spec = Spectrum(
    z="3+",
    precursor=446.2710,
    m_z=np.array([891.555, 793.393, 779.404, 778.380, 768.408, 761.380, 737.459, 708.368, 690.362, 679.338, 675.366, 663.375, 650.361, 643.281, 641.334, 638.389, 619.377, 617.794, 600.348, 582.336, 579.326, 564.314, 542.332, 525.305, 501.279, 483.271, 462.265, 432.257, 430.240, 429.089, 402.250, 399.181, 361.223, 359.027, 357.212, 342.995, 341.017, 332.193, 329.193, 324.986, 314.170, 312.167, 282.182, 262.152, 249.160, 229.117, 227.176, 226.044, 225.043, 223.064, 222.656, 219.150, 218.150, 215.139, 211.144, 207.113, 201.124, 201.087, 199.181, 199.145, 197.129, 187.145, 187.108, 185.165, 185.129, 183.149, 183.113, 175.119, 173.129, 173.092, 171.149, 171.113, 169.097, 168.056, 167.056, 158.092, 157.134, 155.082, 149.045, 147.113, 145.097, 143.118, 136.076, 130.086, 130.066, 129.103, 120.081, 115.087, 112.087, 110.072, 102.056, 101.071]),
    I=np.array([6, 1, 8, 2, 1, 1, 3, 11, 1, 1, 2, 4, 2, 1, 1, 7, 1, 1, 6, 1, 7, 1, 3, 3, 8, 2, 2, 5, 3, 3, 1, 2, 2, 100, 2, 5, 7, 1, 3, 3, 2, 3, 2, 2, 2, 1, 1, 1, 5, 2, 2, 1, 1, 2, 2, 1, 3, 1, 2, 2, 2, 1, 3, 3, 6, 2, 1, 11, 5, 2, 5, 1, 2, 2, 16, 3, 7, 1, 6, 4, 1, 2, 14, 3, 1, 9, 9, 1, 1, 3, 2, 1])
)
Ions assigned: 102.056 = imm. E, 112.087 = imm. R-NH3, 158.092 = y1-NH3, 175.119 = y1, 207.113 = y4-NH3++, 312.167 = y3-NH3, 329.193 = y3, 357.212 = b3, 430.240 = y4, 483.271 = y5-H2O, 501.279 = y5, 525.305 = b5, 582.336 = y6-H2O, 600.348 = y6, 638.389 = b6, 737.459 = b7
Assignment: KEVPAIVVATPGR
Match probability: 90%
Molecular formula: C60H105N17O17 | Monoisotopic mass: 1335.7874 Da | Precursor error: +2.8 ppm | Backbone bonds with an ion: 8 of 12 | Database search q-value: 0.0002 | Protein's organism: Trypanosoma brucei | Stretches of unproven order: K1-V3, P4-A5, P11-G12

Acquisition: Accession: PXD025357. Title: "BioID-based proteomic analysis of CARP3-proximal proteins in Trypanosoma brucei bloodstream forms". The sample was sourced from Trypanosoma brucei. Sample details: material: cells; time: bloodstream form. Cleaved with trypsin. Data acquired on Q Exactive. Where isotope peaks gave a fragment's charge, it was converted to its singly charged m/z.